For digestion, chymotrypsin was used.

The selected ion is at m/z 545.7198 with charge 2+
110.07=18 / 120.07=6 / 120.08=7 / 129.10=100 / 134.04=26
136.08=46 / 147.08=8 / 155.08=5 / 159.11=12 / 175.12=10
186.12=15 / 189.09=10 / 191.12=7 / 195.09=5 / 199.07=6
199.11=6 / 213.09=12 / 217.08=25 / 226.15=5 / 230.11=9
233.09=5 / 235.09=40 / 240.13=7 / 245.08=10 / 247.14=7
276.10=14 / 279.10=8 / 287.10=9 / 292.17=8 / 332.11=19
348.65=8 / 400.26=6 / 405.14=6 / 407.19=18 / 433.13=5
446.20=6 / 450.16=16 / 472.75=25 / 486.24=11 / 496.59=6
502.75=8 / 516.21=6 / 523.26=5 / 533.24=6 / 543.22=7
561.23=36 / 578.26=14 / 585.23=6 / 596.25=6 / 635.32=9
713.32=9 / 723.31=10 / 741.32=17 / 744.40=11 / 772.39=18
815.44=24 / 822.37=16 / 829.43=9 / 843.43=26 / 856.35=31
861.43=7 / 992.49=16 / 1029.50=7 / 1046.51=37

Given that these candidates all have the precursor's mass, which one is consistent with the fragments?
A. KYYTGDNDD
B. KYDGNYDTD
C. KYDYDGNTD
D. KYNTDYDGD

B (KYDGNYDTD). How many b and y ions match? 2 for A, 7 for B, 5 for C and 2 for D.

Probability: 0.99
Ion assignments: 134.04 (y1+), 136.08 (immonium Y), 217.08 (y2-H2O+), 235.09 (y2+), 287.10 (internal DGN), 292.17 (b2+), 332.11 (y3-H2O+), 407.19 (b3+), 446.20 (b4-H2O+), 450.16 (internal YDGN), 561.23 (b5-NH3+), 578.26 (b5+), 713.32 (a6+), 723.31 (b6-H2O+), 741.32 (b6+), 856.35 (b7+)